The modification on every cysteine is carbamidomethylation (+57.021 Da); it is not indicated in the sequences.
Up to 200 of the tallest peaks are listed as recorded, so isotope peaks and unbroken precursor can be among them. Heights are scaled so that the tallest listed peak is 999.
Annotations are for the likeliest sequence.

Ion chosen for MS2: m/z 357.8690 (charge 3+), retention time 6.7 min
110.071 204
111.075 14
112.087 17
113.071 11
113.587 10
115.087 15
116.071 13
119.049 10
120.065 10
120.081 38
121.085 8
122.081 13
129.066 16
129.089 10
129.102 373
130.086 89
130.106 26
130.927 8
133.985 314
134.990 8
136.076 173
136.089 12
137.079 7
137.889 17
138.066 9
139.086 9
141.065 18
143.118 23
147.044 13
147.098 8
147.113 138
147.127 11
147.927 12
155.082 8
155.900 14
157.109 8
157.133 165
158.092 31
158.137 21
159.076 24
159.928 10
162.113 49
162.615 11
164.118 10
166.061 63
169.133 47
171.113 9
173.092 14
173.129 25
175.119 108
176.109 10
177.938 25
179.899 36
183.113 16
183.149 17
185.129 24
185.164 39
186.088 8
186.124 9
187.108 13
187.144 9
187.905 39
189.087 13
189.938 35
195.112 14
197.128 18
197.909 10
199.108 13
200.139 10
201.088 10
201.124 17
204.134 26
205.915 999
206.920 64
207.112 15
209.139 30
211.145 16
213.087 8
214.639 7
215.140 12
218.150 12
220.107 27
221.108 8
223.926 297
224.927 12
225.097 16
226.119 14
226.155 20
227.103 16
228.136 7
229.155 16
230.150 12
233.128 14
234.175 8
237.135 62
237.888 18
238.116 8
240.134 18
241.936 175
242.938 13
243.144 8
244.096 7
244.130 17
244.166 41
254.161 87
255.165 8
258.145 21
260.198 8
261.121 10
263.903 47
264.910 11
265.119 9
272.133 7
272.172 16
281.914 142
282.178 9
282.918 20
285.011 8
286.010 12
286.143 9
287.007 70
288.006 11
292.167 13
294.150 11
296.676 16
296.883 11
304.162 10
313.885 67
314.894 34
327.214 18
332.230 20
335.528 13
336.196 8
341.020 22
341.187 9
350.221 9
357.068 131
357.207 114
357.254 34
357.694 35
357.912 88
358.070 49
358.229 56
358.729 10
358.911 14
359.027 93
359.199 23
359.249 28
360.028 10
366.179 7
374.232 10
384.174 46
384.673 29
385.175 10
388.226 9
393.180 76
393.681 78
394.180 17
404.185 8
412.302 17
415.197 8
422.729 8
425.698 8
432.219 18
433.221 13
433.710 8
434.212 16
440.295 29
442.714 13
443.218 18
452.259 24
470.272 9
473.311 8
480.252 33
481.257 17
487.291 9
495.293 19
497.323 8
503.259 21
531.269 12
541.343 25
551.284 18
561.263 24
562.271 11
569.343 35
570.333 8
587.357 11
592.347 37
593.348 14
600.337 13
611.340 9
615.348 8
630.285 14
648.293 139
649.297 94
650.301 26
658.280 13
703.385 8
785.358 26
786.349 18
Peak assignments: immonium R-NH3 112.09 | y1-H2O 129.10 | y1-NH3 130.09 | y1-H2O isotope 130.11 | immonium Y 136.08 | immonium Y isotope 137.08 | y1 147.11 | b3^2+ 176.11 | y2-H2O 186.12 | y2-NH3 187.11 | y2 204.13 | b2-NH3 237.14 | b2 254.16 | b2 isotope 255.17 | y5^2+ 296.68 | y3 332.23 | a4 452.26 | b4 480.25 | b4 isotope 481.26 | y4 495.29 | y5 592.35 | y5 isotope 593.35 | y6-H2O 703.39
Peptide matches:
* RPPEPYKGK: very likely
Modifications: none | Intensity explained: 17% | Bonds covered: 7 of 8 | Observed mass: 1070.585 Da | Specificity: one end was not made by the enzyme | Stretches of unproven order: R1-P2

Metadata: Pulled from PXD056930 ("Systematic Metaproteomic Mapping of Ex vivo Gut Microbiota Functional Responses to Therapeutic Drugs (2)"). Ex vivo fecal microbiota cultured with drugs; proteins trypsin-digested; label-free nanoLC-MS/MS on C18 tip column, 1 h gradient, Orbitrap Exploris 480, DDA top-15 HCD. Digestion enzyme: trypsin. Run on Orbitrap Exploris 480, fragmented with HCD.